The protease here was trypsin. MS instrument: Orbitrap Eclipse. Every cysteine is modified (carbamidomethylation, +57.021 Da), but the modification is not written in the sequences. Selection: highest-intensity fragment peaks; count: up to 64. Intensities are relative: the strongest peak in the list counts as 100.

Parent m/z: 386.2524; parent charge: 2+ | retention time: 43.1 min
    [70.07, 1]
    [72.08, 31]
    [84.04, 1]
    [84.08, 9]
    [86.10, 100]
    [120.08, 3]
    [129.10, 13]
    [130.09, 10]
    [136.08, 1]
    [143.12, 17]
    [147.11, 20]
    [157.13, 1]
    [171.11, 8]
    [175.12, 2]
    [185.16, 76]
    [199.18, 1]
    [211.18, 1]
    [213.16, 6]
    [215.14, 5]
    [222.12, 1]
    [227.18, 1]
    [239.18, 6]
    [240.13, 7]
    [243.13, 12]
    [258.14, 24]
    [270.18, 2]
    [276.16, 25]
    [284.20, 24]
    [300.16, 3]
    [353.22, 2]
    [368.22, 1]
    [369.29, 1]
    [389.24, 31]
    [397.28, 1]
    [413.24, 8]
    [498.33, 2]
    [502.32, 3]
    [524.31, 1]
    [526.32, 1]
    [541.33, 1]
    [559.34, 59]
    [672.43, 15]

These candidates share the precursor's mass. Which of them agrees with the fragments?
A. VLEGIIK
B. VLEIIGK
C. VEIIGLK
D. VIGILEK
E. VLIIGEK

D, i.e. VIGILEK.

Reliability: almost certain
What each peak is: imm(V) at 72.08, imm(E-H2O) at 84.04, imm(K-NH3) at 84.08, imm(L/I) at 86.10, y1-H2O at 129.10, y1-NH3 at 130.09, int. IG-CO at 143.12, y1 at 147.11, int. IG at 171.11, a2 at 185.16, int. IL-CO at 199.18, b2 at 213.16, int. LE-CO at 215.14, int. IL at 227.18, int. LE at 243.13, y2-H2O at 258.14, b3 at 270.18, y2 at 276.16, int. IGI at 284.20, y3 at 389.24, int. IGIL at 397.28, int. GILE at 413.24, y4 at 502.32, y5-H2O at 541.33, y5 at 559.34, y6 at 672.43